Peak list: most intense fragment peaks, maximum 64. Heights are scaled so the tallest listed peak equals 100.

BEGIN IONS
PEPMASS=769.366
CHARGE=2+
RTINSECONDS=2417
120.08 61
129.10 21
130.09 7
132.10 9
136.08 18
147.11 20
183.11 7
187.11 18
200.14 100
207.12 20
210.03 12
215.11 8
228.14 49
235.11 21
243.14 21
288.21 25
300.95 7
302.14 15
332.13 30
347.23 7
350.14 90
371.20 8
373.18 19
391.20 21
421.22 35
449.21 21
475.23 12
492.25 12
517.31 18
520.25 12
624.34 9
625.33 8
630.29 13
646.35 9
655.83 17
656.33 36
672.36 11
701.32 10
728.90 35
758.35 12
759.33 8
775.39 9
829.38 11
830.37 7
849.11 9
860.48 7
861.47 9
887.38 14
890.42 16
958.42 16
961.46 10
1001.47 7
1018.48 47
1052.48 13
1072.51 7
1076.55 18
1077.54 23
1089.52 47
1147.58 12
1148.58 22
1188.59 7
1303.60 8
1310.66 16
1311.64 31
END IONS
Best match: FSDVAGADEEKQEL [0.99]
Mods: none | Elemental formula: C65H100N16O27 | Monoisotopic mass: 1536.6944 Da | Explained intensity: 44% | Bond coverage: 10 of 13 | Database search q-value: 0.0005 | Measured neutral mass: 1536.717 Da | Specificity: one end was not made by the enzyme
Marked peaks: 120.08 is immonium F | 132.10 is y1+ | 207.12 is a2+ | 228.14 is VAG internal | 235.11 is b2+ | 243.14 is y2-H2O+ | 302.14 is SDV internal | 332.13 is b3-H2O+ | 350.14 is b3+ | 371.20 is y3-H2O+ | 373.18 is SDVA internal | 449.21 is b4+ | 492.25 is a5+ | 517.31 is y4+ | 520.25 is b5+ | 646.35 is y5+ | 775.39 is y6+ | 890.42 is y7+ | 961.46 is y8+ | 1018.48 is y9+ | 1089.52 is y10+ | 1188.59 is y11+

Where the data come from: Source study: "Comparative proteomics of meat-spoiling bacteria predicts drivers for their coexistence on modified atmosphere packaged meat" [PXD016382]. The sample: material: bacterial cells; medium: meat simulation medium; time: exponential growth phase. Proteins were digested with trypsin. The spectra come from Q Exactive HF-X, and fragmentation was by HCD.